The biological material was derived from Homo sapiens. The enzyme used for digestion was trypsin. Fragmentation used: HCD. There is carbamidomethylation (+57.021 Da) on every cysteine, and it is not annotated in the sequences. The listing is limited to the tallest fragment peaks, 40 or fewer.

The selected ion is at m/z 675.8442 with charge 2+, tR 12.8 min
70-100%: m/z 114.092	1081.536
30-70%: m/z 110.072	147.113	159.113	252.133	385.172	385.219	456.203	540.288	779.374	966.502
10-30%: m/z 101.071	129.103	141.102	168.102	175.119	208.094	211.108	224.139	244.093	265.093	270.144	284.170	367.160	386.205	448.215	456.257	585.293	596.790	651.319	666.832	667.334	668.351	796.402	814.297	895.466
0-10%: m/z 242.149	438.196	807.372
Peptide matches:
* (ac)-VQDAVQQHQQK | 99%
PTMs: acetylation on the N-terminus
Monoisotopic mass: 1349.6688 Da
Error: +3.8 ppm
Backbone bonds with an ion: 7 of 10
Protein: ATPase family AAA domain-containing protein 3A (ATAD3A, Q9NVI7)
Position in protein: 558-568
Observed mass: 1349.674 Da
Order not shown by the fragments: V1-Q2, H8-Q10
What each peak is:
147.113,y1
540.288,y4
668.351,y5
796.402,y6
895.466,y7
966.502,y8
1081.536,y9
270.144,b2
385.172,b3
456.203,b4
129.103,y1-H2O
385.219,y3-H2O
386.205,y3-NH3
651.319,y5-NH3
779.374,y6-NH3
596.790,y10-NH3++
252.133,b2-H2O
367.160,b3-H2O
438.196,b4-H2O
114.092,a1
242.149,a2
666.832,precursor-H2O++
667.334,precursor-NH3++
244.093,internal QD
101.071,immonium Q
110.072,immonium H